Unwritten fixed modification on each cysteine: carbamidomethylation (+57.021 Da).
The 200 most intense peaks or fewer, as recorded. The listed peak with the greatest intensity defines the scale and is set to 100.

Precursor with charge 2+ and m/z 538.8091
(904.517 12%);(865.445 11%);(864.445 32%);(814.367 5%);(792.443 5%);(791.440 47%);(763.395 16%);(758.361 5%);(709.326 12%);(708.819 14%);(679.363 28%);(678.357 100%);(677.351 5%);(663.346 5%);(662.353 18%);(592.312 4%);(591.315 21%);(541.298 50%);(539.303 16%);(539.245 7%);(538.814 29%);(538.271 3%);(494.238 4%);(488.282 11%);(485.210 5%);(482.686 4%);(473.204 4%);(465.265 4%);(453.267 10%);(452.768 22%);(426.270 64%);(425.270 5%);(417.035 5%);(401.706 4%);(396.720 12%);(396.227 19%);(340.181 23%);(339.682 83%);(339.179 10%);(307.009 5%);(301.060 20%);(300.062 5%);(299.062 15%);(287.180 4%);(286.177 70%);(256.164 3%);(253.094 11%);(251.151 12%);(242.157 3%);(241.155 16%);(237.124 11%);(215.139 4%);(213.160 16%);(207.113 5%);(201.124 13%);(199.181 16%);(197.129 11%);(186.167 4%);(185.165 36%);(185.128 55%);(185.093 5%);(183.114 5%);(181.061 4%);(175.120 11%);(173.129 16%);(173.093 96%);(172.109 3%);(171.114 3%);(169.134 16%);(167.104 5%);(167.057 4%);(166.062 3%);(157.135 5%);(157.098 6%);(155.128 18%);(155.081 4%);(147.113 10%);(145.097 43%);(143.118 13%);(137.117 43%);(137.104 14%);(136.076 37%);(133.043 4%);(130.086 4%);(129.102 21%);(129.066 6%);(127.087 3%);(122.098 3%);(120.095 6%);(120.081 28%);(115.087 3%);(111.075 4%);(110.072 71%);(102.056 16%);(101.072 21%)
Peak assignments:
185.128 → y1+
256.164 → y2+
426.270 → y4+
541.298 → y5+
678.357 → y6+
339.682 → y6++
791.440 → y7+
396.227 → y7++
904.517 → y8+
452.768 → y8++
488.282 → y9++
173.093 → b2+
286.177 → b3+
155.081 → b2-H2O+
145.097 → a2+
143.118 → internal GL-CO
171.114 → internal GL
251.151 → internal IH
253.094 → internal HD
110.072 → imm H
111.075 → imm H isotope
287.180 → b3+ isotope
340.181 → y6++ isotope
453.267 → y8++ isotope
679.363 → y6+ isotope
792.443 → y7+ isotope
Call: TALIHDGLAR[+10.0083]
Match probability: 0.99
Modified residues: a heavy SILAC label on R10; Calculated mass: 1075.6014 Da; Cleavages seen: 8 of 9; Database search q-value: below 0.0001; From protein: Small ribosomal subunit protein eS12 (RPS12, P25398); Precursor neutral mass: 1075.604 Da

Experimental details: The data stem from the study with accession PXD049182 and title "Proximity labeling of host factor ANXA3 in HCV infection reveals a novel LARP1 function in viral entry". Sample conditions: organism: Homo sapiens; hepatitis C virus; strain: Huh7.5; material: cell lysate streptavidin pull-down; extract: biotinylated proteins, streptavidin enrichment, in-gel trypsin digest. Proteins were digested with trypsin. Instrument: Q Exactive, HCD.